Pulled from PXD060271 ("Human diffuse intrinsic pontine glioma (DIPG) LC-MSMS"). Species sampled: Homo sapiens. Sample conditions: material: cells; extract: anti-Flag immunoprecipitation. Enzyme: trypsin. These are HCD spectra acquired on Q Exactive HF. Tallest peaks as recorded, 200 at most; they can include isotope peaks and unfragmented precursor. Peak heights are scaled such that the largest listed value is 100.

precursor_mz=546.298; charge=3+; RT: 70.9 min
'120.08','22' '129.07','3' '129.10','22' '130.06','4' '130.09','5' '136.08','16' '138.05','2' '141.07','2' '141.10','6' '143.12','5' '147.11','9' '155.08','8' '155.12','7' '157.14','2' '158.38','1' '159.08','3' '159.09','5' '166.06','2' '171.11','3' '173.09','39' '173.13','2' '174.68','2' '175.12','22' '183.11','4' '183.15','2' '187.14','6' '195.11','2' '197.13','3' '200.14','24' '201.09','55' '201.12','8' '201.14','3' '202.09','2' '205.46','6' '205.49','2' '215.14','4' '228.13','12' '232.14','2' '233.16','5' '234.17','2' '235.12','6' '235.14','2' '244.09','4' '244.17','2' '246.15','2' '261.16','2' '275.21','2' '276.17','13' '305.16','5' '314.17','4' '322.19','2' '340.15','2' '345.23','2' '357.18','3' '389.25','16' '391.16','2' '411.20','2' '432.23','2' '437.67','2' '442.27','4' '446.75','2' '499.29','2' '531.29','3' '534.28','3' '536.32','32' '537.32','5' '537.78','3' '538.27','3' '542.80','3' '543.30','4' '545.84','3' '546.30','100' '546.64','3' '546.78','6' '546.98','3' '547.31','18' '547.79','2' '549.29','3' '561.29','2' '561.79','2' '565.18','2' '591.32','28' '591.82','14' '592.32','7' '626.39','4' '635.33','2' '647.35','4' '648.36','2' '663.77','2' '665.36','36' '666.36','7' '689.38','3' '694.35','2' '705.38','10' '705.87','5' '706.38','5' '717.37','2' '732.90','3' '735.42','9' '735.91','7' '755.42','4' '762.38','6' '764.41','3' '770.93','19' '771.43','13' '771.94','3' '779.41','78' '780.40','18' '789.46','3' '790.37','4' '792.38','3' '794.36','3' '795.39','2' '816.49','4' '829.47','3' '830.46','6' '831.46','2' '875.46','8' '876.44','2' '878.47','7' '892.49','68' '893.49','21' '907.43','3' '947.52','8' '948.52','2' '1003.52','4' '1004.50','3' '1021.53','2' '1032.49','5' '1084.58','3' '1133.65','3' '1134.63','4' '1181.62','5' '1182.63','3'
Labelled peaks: 147.11 y1; 275.21 y2; 816.49 y7; 947.52 y8; 1084.58 y9; 542.80 y9(2+); 1181.62 y10; 591.32 y10(2+); 705.38 y12(2+); 129.07 b1; 228.13 b2; 411.20 b7(2+); 129.10 y1-H2O; 130.09 y1-NH3; 534.28 y9-NH3(2+); 200.14 a2; 201.14 a2 iso1; 543.30 y9(2+) iso1; 591.82 y10(2+) iso1; 592.32 y10(2+) iso2; 948.52 y8 iso1; 1182.63 y10 iso1
Rank 1: (cam)-AVDIPHMDIEALKK
Reliability: 0.35